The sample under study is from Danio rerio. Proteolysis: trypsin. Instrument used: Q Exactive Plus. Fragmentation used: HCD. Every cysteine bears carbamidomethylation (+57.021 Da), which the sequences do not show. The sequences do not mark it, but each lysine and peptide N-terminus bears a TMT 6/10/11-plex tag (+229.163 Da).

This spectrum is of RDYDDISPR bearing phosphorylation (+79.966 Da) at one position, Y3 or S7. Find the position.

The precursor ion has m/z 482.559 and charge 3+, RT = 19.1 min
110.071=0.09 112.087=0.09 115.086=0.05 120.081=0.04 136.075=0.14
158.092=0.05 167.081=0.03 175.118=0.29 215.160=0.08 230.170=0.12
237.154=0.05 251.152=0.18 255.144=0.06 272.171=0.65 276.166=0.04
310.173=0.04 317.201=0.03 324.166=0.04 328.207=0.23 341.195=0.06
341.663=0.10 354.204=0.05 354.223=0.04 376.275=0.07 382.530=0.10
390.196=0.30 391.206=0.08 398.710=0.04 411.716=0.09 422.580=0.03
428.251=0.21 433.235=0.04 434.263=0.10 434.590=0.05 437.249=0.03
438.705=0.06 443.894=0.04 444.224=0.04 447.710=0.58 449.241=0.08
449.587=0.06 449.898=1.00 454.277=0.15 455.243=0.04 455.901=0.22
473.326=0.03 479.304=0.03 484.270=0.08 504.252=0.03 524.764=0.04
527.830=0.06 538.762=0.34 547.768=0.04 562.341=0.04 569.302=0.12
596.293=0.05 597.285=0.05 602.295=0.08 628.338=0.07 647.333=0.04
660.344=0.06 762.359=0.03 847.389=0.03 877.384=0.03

Ion(s) b4^2 at 390.196, b5^2 at 447.710 and b6^2 at 504.252: match for S7, no match for Y3. The site is S7, that is, RDYDDIS[Phospho]PR.

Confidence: 0.99
Labelled peaks: y1 175.118, y2 272.171, b2^2 251.152, b4^2 390.196, b5^2 447.710, b6^2 504.252, y1-NH3 158.092, y2-NH3 255.144, y3-H3PO4 341.195, y4-H3PO4 454.277, y5-H3PO4 569.302, y7-H3PO4 847.389, b2-NH3 484.270, b3-NH3 647.333, b3-NH3^2 324.166, b4-NH3 762.359, b5-NH3 877.384, b5-H2O^2 438.705, b7-H3PO4^2 538.762, precursor-H3PO4^3 449.898, imm(R-NH3) 112.087, imm(Y) 136.075, intact tag 230.170